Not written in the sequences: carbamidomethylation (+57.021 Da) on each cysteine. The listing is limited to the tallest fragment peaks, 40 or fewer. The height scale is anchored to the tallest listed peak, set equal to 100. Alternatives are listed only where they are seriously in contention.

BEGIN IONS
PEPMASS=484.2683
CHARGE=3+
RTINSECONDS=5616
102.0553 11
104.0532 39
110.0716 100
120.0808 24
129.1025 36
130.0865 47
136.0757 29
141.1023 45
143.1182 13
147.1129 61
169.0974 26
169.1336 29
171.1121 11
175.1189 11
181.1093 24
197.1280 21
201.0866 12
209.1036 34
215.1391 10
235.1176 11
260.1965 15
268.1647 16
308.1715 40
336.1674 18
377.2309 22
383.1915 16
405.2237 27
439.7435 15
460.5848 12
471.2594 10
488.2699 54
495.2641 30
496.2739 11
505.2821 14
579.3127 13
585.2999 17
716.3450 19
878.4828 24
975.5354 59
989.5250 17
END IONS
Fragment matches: 147.1129 (y1 +K); 260.1965 (y2 +I); 505.2821 (y4 +NM); 878.4828 (y7 +PYI); 439.7435 (y7++); 975.5354 (y8 +P); 488.2699 (y8++); 460.5848 (y12+++); 169.0974 (b2 +AP); 268.1647 (b3 +V); 129.1025 (y1-H2O); 130.0865 (y1-NH3); 141.1023 (a2); 143.1182 (int VA-CO); 169.1336 (int PV-CO); 171.1121 (int VA); 181.1093 (int AH-CO); 197.1280 (int PV); 209.1036 (int AH); 235.1176 (int HP); 308.1715 (int VAH); 405.2237 (int PVAH); 471.2594 (int PPYI); 585.2999 (int PPYIN); 716.3450 (int PPYINM); 104.0532 (imm M); 110.0716 (imm H); 136.0757 (imm Y)
Matches:
1) APVAHPPYINMIK: high
Calculated monoisotopic mass: 1449.7802 Da
Precursor error: +1.9 ppm
Explained intensity: 81%
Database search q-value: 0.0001
Source protein: Histone 24 (his-24, P10771)
Position in protein: 34-46
Residues whose order the peaks leave open: A4-H5, P7-I9, N10-M11

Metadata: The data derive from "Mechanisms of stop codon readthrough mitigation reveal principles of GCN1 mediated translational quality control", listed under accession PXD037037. The study covers Caenorhabditis elegans and Homo sapiens. Digestion: trypsin. Fragmentation: HCD; instrument: Q Exactive HF.